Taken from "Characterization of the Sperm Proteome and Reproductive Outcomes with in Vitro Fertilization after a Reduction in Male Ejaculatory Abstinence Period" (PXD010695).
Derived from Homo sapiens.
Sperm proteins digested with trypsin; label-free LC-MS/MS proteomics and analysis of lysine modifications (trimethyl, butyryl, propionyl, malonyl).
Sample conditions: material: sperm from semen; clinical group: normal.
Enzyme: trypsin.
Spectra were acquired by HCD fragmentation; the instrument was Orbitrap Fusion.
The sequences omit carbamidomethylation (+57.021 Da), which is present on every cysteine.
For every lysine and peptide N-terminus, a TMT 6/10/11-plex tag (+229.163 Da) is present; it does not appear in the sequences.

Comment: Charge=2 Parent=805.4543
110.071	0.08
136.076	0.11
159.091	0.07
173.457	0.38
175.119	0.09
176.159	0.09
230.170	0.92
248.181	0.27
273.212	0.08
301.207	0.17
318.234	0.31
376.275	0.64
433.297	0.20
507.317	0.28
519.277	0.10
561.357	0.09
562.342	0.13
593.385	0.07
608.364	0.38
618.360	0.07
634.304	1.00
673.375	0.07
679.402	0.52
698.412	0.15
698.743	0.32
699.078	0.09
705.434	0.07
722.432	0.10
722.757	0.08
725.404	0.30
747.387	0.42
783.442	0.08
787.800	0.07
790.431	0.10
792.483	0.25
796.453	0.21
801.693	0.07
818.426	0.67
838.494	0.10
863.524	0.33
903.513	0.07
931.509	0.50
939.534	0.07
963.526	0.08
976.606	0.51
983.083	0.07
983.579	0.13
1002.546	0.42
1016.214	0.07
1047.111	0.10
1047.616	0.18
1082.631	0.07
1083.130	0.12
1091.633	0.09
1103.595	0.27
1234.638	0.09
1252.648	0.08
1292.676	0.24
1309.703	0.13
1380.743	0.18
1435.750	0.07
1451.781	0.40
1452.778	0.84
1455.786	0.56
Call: AW(diox)DIAIATMK (0.90)
PTMs: dioxidation on W2; Formula: C67[13C]8H122N14[15N]2O20S; Monoisotopic mass: 1608.8951 Da; Explained intensity: 57%; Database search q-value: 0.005; Protein match: Peptidyl-prolyl cis-trans isomerase FKBP4 (FKBP4, Q02790); Precursor neutral mass: 1608.894 Da
Labelled peaks:
159.09 immonium W
230.17 tag ion
273.21 a1
301.21 b1
376.28 y1
507.32 y2
519.28 b2
608.36 y3
634.30 b3
679.40 y4
747.39 b4
790.43 a5
792.48 y5
796.45 precursor-H2O²⁺
818.43 b5
863.52 y6
903.51 a6
931.51 b6
976.61 y7
1002.55 b7
1091.63 y8
1103.60 b8
1234.64 b9
1292.68 y9-NH3
1309.70 y9